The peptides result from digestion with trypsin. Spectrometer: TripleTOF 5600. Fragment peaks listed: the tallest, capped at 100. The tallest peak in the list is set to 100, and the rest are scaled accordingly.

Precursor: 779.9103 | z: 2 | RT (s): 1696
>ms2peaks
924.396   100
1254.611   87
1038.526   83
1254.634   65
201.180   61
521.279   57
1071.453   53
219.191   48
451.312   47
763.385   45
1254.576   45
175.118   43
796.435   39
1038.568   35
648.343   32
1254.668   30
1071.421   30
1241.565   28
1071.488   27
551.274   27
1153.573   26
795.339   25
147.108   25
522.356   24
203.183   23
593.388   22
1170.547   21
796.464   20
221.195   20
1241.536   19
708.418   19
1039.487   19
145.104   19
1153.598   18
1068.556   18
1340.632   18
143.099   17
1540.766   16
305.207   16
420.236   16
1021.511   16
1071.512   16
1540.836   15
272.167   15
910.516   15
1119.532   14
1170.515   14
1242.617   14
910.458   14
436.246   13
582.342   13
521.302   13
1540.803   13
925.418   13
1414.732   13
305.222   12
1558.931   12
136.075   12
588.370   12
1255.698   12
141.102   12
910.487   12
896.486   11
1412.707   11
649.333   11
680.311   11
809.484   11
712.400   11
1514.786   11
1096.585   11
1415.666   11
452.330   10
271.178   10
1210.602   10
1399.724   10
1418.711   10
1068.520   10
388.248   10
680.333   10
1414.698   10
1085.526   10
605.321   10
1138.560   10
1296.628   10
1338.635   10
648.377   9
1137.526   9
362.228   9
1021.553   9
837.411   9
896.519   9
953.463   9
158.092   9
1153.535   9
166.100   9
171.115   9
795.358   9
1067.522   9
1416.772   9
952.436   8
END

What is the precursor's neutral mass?
In daltons, 1557.806, from (m/z − 1.00728) × 2.

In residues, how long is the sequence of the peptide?
Residues: 10.

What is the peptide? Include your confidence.
[+304.2054]-TDQNPTYFLR
Confidence: 99%
Next best: -

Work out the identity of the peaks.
{"Imm-Y": 136.075, "y1-NH3": 158.092, "y1": 175.118, "y2-NH3": 271.178, "b2": 521.279, "b4": 763.385, "y6": 796.435, "y7": 910.487, "y8-NH3": 1021.511, "y8": 1038.526, "y9": 1153.573, "b8-NH3": 1254.611}

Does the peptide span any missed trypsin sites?
No missed cleavages.

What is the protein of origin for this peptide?
5'-nucleotidase domain containing 3 (NT5DC3, A0ABI7Z413), residues 479 to 488.